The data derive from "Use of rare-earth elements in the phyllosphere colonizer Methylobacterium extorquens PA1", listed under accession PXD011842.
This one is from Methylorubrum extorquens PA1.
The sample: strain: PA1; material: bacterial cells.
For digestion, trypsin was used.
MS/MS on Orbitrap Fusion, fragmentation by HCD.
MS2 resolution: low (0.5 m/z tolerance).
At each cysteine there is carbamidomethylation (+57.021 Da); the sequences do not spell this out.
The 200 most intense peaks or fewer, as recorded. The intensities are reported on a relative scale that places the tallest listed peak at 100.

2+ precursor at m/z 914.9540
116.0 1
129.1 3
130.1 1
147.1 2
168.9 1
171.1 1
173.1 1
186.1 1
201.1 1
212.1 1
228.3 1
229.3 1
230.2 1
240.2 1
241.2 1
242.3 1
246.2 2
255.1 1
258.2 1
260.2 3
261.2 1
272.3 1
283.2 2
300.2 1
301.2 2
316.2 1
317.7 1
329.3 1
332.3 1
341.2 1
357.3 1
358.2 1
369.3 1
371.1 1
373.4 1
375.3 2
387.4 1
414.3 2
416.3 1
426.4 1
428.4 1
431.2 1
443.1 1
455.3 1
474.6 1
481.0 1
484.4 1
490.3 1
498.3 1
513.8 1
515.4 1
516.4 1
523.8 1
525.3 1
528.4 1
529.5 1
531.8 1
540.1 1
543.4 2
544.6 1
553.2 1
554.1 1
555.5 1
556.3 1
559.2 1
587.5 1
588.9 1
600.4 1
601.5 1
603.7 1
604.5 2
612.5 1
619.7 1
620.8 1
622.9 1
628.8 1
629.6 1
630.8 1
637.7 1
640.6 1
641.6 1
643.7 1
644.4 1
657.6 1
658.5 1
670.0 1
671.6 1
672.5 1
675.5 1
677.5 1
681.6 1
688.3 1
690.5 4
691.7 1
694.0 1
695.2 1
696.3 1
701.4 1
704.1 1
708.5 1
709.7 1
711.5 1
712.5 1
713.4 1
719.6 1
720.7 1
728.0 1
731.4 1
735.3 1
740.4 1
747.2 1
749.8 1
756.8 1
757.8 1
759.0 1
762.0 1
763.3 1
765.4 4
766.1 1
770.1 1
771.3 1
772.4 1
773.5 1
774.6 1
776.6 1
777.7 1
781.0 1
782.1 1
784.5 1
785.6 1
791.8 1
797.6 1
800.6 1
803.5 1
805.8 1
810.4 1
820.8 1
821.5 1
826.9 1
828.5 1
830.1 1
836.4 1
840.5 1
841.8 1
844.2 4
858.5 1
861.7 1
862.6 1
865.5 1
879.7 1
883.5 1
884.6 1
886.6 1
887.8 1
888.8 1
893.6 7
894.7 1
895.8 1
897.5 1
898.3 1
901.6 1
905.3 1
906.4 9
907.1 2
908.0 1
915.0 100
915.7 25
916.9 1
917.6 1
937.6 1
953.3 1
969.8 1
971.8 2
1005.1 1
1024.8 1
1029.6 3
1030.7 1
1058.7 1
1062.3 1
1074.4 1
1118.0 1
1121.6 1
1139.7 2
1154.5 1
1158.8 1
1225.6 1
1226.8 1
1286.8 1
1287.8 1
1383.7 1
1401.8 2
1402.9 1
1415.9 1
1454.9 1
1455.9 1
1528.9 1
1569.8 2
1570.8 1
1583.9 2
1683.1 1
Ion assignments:
- y2 +AR, 246.2
- y5 +PAE, 543.4
- y6 +G, 600.4
- y7 +A, 671.6
- y8 +E, 800.6
- y9 +P, 897.5
- b6, 604.5
- b11, 1029.6
- b12 +E, 1158.8
- b14 +AG, 1286.8
- b15 +P, 1383.7
- b17 +AE, 1583.9
- y2-17, 229.3
- y4-18, 428.4
- y5-18, 525.3
- y10-17, 937.6
- b2-18, 201.1
- b5-18, 515.4
- b9-17, 858.5
- precursor-18^2, 906.4
- y5 13C, 544.6
- y9 13C, 898.3
- b11 13C, 1030.7
Candidate sequences: {"MSRTGALSAGPEAGPAEAR": 0.99}
Mods: none
Calculated monoisotopic mass: 1827.8897 Da
Precursor mass error: +2.0 ppm
Intensity explained: 12%
Bond coverage: 8 of 18
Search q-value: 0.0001
Protein: Uncharacterized protein (KEC54_20590, A0AAX3WBG7)
Organism: Methylorubrum extorquens
Precursor neutral mass: 1827.893 Da
Residues whose order the peaks leave open: M1-A6, L7-G10, A16-E17, A18-R19